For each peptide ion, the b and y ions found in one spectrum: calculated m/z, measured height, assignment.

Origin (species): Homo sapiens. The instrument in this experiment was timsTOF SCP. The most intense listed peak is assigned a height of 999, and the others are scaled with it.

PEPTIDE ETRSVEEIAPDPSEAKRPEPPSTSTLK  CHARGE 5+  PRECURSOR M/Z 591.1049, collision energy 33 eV
549.324 | 363 y5+
573.299 | 999 b5+
702.342 | 422 b6+
733.409 | 710 y7+
814.436 | 762 y15++
831.384 | 333 b7+
862.963 | 940 y16++
969.002 | 674 y18++

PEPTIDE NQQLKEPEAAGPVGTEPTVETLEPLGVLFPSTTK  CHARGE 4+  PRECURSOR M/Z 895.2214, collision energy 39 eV
243.109 | 674 b2+
349.208 | 856 y3+
436.240 | 793 y4+
484.246 | 738 b8++
484.251 | 690 b4+
519.764 | 936 b9++
533.293 | 864 y5+
555.283 | 991 b10++
580.340 | 626 y11++
583.794 | 785 b11++
612.346 | 602 b5+
680.361 | 507 y6+
681.854 | 174 b13++
741.389 | 230 b6+
793.445 | 698 y7+
892.514 | 174 y8+
949.535 | 999 y9+
967.484 | 500 b8+
1038.516 | 380 b20++
1062.619 | 595 y10+
1089.040 | 650 b21++
1109.559 | 428 b10+
1145.582 | 848 b22++
1159.672 | 738 y11+
1166.580 | 928 b11+

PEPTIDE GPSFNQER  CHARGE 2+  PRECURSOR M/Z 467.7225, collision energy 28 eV
242.114 | 256 b3+
304.162 | 463 y2+
389.182 | 203 b4+
432.220 | 526 y3+
503.225 | 260 b5+
546.263 | 898 y4+
631.283 | 179 b6+
693.331 | 294 y5+
780.363 | 999 y6+